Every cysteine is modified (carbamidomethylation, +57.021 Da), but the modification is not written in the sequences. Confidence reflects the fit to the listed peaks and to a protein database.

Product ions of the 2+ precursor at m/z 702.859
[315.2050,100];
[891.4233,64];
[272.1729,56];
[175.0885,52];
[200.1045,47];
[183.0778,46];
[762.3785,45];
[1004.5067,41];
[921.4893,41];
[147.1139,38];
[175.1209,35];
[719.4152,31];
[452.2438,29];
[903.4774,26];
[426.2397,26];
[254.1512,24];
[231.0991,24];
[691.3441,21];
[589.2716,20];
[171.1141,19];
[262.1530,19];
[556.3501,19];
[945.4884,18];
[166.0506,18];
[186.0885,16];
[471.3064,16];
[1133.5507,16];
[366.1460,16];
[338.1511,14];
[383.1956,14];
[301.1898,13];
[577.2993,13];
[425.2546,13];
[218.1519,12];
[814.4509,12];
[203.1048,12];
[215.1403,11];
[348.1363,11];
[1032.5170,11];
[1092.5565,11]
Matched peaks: y1 175.1209, y2 262.1530, y5 577.2993, y6 691.3441, y7 762.3785, y8 891.4233, y9 1004.5067, y10 1133.5507, b2 171.1141, b3-H2O 254.1512, b4-H2O 383.1956
Sequence: GLTELEANSVESR, 99%
PTMs: none; Elemental formula: C57H97N17O24; Intensity explained: 29%; Cleavages seen: 9 of 12

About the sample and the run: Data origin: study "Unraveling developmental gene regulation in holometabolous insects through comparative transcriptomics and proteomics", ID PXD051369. Species sampled: Bombyx mori. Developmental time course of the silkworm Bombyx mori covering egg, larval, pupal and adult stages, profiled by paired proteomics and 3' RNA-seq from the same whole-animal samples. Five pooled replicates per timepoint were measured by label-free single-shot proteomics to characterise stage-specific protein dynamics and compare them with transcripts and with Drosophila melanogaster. Sample details: material: whole animal; time: egg, freshly laid (white); stage: egg. For digestion, trypsin was used. Fragmentation was carried out by HCD, with Orbitrap Exploris 480 as the instrument.